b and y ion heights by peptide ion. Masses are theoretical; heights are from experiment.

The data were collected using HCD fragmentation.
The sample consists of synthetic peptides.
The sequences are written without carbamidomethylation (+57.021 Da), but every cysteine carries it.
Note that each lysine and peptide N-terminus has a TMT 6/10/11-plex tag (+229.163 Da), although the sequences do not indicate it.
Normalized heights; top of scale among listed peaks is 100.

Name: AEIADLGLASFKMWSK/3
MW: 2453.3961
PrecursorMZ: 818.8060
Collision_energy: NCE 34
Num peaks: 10
376.28 100 y1
430.25 33 b2
463.31 33 y2
649.39 33 y3
686.40 33 y7(2+)
729.40 100 b5
780.43 33 y4
838.00 67 b12(2+)
863.51 100 y11(2+)
903.52 33 b13(2+)

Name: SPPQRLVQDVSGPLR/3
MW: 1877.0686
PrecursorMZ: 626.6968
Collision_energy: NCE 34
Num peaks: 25
175.12 59 y1
317.20 48 b1
385.26 5 y3
398.24 23 b5(2+)
414.26 5 b2
442.28 7 y4
454.78 5 b6(2+)
504.31 7 b7(2+)
529.31 14 y5
568.34 7 b8(2+)
620.36 5 y11(2+)
625.86 100 b9(2+)
628.38 54 y6
639.37 5 b4
675.39 11 b10(2+)
718.91 9 b11(2+)
732.92 5 y13(2+)
743.40 11 y7
747.42 34 b12(2+)
781.44 34 y14(2+)
795.94 5 b13(2+)
852.49 12 b14(2+)
871.46 11 y8
970.53 7 y9
1083.62 5 y10

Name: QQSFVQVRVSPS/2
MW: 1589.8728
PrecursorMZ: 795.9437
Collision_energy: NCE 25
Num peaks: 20
203.10 48 y2
290.13 23 y3
358.23 85 b1
486.29 52 b2
545.30 23 y5
573.32 17 b3
601.85 65 b8(2+)
644.37 12 y6
651.38 42 b9(2+)
694.90 100 b10(2+)
720.39 33 b4
743.42 23 b11(2+)
772.43 33 y7
819.46 40 b5
871.50 17 y8
947.51 25 b6
1018.57 12 y9
1046.58 12 b7
1105.60 25 y10
1233.66 38 y11

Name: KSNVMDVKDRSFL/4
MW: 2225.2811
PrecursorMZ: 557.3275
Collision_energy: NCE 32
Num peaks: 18
132.10 5 y1
279.17 5 y2
294.22 14 b1(2+)
337.73 5 b2(2+)
394.76 14 b3(2+)
444.29 14 b4(2+)
497.80 3 y6(2+)
509.81 7 b5(2+)
522.30 24 y4
530.66 19 b8(3+)
547.33 93 y7(2+)
567.32 100 b6(2+)
569.00 69 b9(3+)
587.43 3 b1
604.85 5 y8(2+)
670.37 12 y9(2+)
719.90 5 y10(2+)
820.44 7 y12(2+)

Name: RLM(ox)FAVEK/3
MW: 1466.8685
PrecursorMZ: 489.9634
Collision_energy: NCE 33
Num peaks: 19
193.64 10 b1(2+)
250.18 5 b2(2+)
302.70 10 y3(2+)
323.70 11 b3(2+)
376.28 52 y1
386.27 3 b1
397.23 10 b4(2+)
411.75 2 y5(2+)
432.75 27 b5(2+)
482.29 8 b6(2+)
499.36 1 b2
505.32 100 y2
546.81 8 b7(2+)
604.39 48 y3
646.39 1 b3
675.42 17 y4
822.49 6 y5
864.50 1 b5
1092.61 2 b7

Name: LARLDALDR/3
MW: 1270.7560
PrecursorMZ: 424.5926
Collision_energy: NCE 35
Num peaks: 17
175.12 100 y1
285.70 22 b3(2+)
290.15 10 y2
342.24 2 b4(2+)
343.25 18 b1
399.76 86 b5(2+)
403.23 15 y3
414.29 17 b2
429.74 1 y7(2+)
435.27 22 b6(2+)
465.26 7 y8(2+)
474.27 56 y4
491.82 13 b7(2+)
549.33 40 b8(2+)
589.29 19 y5
702.38 8 y6
869.54 1 b6